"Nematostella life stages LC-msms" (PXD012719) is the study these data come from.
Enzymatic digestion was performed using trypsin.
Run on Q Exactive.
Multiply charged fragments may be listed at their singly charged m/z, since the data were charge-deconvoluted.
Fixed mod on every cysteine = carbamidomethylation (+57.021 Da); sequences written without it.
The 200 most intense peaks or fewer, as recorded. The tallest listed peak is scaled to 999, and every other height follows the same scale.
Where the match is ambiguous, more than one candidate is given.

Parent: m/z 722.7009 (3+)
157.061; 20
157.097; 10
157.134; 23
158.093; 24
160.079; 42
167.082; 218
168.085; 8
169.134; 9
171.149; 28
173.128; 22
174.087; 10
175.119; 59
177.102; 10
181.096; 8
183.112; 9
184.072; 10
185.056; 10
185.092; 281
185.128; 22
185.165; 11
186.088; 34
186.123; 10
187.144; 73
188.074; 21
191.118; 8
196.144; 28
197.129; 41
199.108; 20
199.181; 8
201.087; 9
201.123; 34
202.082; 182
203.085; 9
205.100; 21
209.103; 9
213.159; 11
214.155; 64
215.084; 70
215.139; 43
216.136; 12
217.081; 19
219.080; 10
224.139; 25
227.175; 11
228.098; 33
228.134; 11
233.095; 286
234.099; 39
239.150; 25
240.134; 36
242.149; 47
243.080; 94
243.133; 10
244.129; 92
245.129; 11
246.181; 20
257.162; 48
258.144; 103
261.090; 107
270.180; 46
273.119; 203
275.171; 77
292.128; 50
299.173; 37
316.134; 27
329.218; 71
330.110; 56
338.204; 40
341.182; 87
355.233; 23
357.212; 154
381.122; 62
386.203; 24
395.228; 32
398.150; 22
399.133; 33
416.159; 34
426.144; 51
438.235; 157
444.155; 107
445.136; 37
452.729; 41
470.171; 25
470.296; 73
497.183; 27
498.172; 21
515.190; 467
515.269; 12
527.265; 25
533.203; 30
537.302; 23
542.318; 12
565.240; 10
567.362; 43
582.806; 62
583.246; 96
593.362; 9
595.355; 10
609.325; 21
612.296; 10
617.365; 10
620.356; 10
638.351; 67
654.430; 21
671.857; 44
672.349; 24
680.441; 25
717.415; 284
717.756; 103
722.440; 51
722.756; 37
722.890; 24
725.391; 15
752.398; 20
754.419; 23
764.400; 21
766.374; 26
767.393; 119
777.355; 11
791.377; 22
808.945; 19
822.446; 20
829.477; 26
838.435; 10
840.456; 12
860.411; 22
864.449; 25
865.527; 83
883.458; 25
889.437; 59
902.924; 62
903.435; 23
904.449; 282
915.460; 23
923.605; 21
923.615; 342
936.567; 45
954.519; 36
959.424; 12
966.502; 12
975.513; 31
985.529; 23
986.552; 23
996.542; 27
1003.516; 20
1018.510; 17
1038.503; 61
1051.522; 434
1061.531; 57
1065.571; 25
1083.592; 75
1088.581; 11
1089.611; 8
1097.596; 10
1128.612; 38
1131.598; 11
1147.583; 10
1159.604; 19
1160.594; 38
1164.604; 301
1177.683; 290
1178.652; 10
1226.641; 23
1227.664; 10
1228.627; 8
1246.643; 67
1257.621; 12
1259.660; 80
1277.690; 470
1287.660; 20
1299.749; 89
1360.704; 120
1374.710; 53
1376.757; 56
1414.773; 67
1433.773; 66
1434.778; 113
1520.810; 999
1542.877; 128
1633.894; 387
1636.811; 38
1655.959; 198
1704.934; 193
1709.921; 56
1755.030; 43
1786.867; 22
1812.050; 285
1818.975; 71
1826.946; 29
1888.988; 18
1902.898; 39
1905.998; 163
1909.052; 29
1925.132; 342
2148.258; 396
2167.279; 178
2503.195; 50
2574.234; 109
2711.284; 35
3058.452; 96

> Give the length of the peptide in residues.
19 residues long.

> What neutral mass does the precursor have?
2165.081 Da, found by subtracting 1.00728 from the m/z and multiplying the difference by 3.

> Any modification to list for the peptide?
None.

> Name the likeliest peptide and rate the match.
EMSNAISGVILFHETVYQK
P(correct): 0.99
Competing matches: none

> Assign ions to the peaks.
275.171 y2, 438.235 y3, 537.302 y4, 638.351 y5, 767.393 y6, 904.449 y7, 452.729 y7²⁺, 1051.522 y8, 1164.604 y9, 582.806 y9²⁺, 1277.690 y10, 1376.757 y11, 1433.773 y12, 1520.810 y13, 1633.894 y14, 1704.934 y15, 1818.975 y16, 1905.998 y17, 261.090 b2, 533.203 b5, 257.162 y2-H2O, 258.144 y2-NH3, 1147.583 y9-NH3, 752.398 y13-NH3²⁺, 1888.988 y17-NH3, 243.080 b2-H2O, 330.110 b3-H2O, 444.155 b4-H2O, 445.136 b4-NH3, 515.190 b5-H2O, 233.095 a2, 157.097 int(GV), 157.134 int(AI-CO), 158.093 int(NA-CO), 173.128 int(IS-CO), 174.087 int(SN-CO), 183.112 int(IS-H2O), 184.072 int(SN-H2O), 185.128 int(AI), 185.165 int(VI-CO), 186.088 int(NA), 199.181 int(IL-CO), 201.123 int(IS), 202.082 int(SN), 213.159 int(VI), 219.080 int(MS), 227.175 int(IL), 244.129 int(SGV), 270.180 int(GVI), 273.119 int(SNA), 292.128 int(YQ), 299.173 int(NAI), 357.212 int(ISGV), 386.203 int(SNAI), 203.085 int(SN) M+1, 234.099 a2 M+1, 1434.778 y12 M+1

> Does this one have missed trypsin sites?
Missed cleavages: none.

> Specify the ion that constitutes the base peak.
You are looking at y13 at m/z 1520.810, which corresponds to the last 13 residues (SGVILFHETVYQK), charge 1+.

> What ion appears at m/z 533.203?
Peak at m/z 533.203, assigned b5: the first 5 residues (EMSNA), charge 1+.